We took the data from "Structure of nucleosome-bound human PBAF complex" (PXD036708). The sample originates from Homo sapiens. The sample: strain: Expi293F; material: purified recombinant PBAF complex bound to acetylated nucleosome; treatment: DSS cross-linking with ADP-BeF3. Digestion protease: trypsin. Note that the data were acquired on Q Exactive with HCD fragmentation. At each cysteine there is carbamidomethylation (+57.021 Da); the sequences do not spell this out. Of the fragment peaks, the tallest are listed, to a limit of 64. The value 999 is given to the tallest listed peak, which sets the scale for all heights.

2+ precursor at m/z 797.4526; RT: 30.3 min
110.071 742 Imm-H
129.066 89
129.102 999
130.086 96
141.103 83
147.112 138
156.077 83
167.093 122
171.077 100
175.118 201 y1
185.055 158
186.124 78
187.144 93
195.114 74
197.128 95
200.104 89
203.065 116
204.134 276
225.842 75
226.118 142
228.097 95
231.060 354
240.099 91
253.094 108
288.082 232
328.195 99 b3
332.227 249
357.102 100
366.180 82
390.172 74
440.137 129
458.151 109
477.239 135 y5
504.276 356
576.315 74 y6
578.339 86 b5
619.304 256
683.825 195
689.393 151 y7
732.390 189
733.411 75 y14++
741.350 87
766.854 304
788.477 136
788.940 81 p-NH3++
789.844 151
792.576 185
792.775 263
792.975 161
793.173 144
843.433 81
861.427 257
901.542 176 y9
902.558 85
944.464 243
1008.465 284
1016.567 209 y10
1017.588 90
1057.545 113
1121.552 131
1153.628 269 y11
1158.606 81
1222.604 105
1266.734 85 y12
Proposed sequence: KAQIHDLVLVGGSTR (0.99)
PTMs: none
Elemental formula: C69H120N22O21
Bonds covered: 9 of 14
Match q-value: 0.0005
Source protein: Heat shock 70 kDa protein 1A (HSPA1A, P0DMV8)
Residues: 328-342
Species: Homo sapiens
Residues whose order the peaks leave open: A2-Q3, L7-V8, G11-T14